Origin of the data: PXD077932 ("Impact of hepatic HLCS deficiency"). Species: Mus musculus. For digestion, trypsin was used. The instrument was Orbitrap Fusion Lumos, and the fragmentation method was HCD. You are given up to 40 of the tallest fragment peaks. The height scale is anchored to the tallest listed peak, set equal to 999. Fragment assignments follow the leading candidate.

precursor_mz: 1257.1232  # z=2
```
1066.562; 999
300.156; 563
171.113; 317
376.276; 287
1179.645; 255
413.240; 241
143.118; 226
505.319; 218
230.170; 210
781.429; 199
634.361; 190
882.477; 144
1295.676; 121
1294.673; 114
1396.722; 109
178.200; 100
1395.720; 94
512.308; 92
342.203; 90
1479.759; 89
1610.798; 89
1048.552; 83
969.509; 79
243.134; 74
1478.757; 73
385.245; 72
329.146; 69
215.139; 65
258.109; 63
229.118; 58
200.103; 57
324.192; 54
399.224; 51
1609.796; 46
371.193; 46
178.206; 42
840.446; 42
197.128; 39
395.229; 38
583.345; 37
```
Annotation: 143.118 a2; 171.113 b2; 200.103 internal AQ; 215.139 internal EI-CO; 229.118 internal VE; 230.170 cleaved tag; 243.134 internal EI; 258.109 internal QE; 300.156 b3; 324.192 internal VEI-H2O; 329.146 internal AQE; 342.203 internal VEI; 376.276 y1; 385.245 a4; 395.229 b4-H2O; 399.224 internal LPST; 413.240 b4; 505.319 y2; 512.308 b5; 583.345 b6; 634.361 y3; 781.429 y4; 840.446 b8; 882.477 y5; 969.509 y6; 1048.552 y7-H2O; 1066.562 y7; 1179.645 y8; 1294.673 y9; 1295.676 y9 M+1; 1395.720 y10; 1396.722 y10 M+1; 1478.757 y11-CH4SO; 1479.759 y11-CH4SO M+1; 1609.796 y12-CH4SO; 1610.798 y12-CH4SO M+1
What it could be: {"AVEIVAQEMM[Oxidation]TDLPSTFEEK[TMT6plex]": "55%", "AVEIVAQEM[Oxidation]MTDLPSTFEEK[TMT6plex]": "40%"}
Source protein: Sterol carrier protein 2 (Scp2, P32020) | Residues: 251-270 | Species: Mus musculus | Precursor neutral mass: 2512.232 Da